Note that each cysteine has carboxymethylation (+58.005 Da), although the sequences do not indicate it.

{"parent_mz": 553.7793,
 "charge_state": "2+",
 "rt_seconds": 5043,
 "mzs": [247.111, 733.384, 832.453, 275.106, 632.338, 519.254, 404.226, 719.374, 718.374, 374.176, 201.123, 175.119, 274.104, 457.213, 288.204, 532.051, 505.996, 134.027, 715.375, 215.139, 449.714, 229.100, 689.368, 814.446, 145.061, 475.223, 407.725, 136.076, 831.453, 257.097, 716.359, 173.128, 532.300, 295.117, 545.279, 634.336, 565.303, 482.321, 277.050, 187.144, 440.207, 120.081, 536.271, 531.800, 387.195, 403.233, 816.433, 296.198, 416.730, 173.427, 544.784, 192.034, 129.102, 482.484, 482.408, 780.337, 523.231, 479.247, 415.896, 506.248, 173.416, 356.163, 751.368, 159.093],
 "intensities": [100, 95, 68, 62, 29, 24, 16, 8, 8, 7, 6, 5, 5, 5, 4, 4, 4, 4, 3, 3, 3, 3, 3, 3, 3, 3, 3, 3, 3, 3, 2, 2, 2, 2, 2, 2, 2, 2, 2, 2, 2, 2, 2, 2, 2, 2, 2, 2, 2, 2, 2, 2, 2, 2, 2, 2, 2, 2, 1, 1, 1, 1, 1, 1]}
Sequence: CLVTLDTQR
Confidence in the match: 0.99
Chemical formula: C45H79N13O17S; Precursor error: +0.3 ppm; Explained intensity: 82%; Bond coverage: 6 of 8
Annotated peaks: a1 at 134.027, internal VT-CO at 173.128, y1 at 175.119, internal TL-CO at 187.144, internal VT at 201.123, internal TL at 215.139, a2 at 247.111, b2-H2O at 257.097, b2 at 275.106, b3-H2O at 356.163, b3 at 374.176, y3-NH3 at 387.195, y3 at 404.226, y7-H2O(2+) at 407.725, y7(2+) at 416.730, b4-H2O at 457.213, b4 at 475.223, y4 at 519.254, y5 at 632.338, y6-H2O at 715.375, y6-NH3 at 716.359, y6 at 733.384, y7-H2O at 814.446, y7 at 832.453
Further peaks fit a co-eluting peptide: SGEISIDDIR, 2+, precursor 552.78. Ions: b2 at 145.061, b3 at 274.104, y2 at 288.204, y3 at 403.233, y6 at 718.374, y7 at 831.453

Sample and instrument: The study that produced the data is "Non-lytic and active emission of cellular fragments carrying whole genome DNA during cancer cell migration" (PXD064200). Sample from Mus musculus. EV proteins from 200 ml conditioned medium; 20 µg in-gel stacking, DTT reduction, alkylation, trypsin; C18 nanoLC 3 h gradient; Orbitrap Fusion DDA, MS1 120k, HCD 15k, top speed. Proteolytic enzyme: trypsin. Data were collected on Orbitrap Fusion.